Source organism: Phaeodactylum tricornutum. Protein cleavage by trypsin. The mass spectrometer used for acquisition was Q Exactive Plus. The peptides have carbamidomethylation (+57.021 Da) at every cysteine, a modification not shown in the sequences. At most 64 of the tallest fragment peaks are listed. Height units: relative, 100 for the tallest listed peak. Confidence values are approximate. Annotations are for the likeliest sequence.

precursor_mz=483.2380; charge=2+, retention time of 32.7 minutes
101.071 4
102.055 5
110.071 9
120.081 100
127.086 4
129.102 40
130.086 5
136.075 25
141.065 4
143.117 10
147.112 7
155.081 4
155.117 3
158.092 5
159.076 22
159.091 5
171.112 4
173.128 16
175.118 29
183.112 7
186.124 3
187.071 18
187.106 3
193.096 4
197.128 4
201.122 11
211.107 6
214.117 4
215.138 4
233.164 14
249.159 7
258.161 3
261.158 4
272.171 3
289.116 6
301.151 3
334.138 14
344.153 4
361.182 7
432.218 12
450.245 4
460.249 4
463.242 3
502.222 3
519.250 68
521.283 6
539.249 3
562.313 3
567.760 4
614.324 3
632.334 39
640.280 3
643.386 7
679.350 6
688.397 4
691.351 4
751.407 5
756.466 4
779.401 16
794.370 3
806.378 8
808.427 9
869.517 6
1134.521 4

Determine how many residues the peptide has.
It contains 9 residues.

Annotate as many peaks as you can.
| m/z | ion |
|---|---|
| 175.118 | y1 |
| 361.182 | y3 |
| 432.218 | y4 |
| 519.250 | y5 |
| 632.334 | y6 |
| 779.401 | y7 |
| 187.071 | b2 |
| 334.138 | b3 |
| 158.092 | y1-NH3 |
| 344.153 | y3-NH3 |
| 502.222 | y5-NH3 |
| 614.324 | y6-H2O |
| 159.076 | a2 |
| 173.128 | int LS-CO |
| 183.112 | int LS-H2O |
| 201.122 | int LS |
| 233.164 | int FL-CO |
| 261.158 | int FL |
| 102.055 | immonium E |
| 120.081 | immonium F |

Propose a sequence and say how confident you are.
  DAFLSAGER (0.99)

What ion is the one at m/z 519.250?
m/z 519.250 = y5; the last 5 residues (SAGER), charge 1+.

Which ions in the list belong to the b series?
b2 and b3.

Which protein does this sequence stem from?
Uncharacterized protein (PTTT1_LOCUS34366, A0A8J9X942), residues 94 to 102.